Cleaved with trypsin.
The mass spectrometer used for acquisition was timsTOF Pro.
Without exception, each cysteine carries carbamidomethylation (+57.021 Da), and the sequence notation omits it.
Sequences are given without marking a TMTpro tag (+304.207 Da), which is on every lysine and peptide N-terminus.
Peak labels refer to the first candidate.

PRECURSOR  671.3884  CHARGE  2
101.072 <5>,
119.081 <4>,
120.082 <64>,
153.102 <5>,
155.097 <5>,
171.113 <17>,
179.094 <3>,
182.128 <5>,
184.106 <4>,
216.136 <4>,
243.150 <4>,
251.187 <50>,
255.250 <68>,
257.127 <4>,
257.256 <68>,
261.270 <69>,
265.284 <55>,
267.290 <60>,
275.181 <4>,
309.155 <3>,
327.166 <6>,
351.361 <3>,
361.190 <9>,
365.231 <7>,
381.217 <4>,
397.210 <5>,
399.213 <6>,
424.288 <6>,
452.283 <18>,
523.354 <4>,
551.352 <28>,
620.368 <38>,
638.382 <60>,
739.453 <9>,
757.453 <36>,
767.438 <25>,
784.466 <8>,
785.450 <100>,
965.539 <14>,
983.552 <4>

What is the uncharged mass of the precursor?
1340.762 Da, found by subtracting 1.00728 from the m/z and multiplying the difference by 2.

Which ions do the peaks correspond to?
452.283: b1, 551.352: b2, 638.382: b3, 785.450: b4, 983.552: b6, 620.368: b3-H2O, 767.438: b4-H2O, 965.539: b6-H2O, 424.288: a1, 523.354: a2, 757.453: a4, 309.155: internal-PTQ-H2O, 327.166: internal-PTQ, 101.072: Imm-Q, 120.082: Imm-F

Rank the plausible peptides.
FVSFPTQVL - 0.98